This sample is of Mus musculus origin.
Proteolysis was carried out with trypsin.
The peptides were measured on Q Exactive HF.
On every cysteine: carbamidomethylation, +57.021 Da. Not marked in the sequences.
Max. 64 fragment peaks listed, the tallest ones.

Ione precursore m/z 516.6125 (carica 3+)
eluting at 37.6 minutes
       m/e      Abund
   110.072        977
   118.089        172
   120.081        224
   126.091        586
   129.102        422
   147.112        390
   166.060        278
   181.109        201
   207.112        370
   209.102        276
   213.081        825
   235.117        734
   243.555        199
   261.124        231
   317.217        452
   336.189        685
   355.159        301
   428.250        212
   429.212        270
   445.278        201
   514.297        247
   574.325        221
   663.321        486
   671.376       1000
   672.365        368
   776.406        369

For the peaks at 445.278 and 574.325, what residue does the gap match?
A difference of 129.047 is observed; it matches glutamate (E), residue mass 129.043.

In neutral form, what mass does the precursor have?
The m/z less the proton mass (1.00728), all multiplied by 3, is 1546.816 Da.

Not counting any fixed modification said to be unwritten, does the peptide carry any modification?
Yes. Modification(s): acetylation on K12.

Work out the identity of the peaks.
147.112 [y1]; 317.217 [y2]; 445.278 [y3]; 574.325 [y4]; 671.376 [y5]; 336.189 [y5^2+]; 235.117 [b2]; 663.321 [b6]; 776.406 [b7]; 129.102 [y1-H2O]; 428.250 [y3-NH3]; 261.124 [int. PY]; 355.159 [int. PEQ]; 429.212 [int. PYPA]; 110.072 [Imm-H]; 126.091 [Imm-K(ac)-NH3]

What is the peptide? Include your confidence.
PHPYPALTPEQK(ac)K (prob. 99%)

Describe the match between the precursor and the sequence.
Theoretical m/z = 516.6121, thus error = +0.8 ppm.

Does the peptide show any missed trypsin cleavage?
Missed cleavages: none.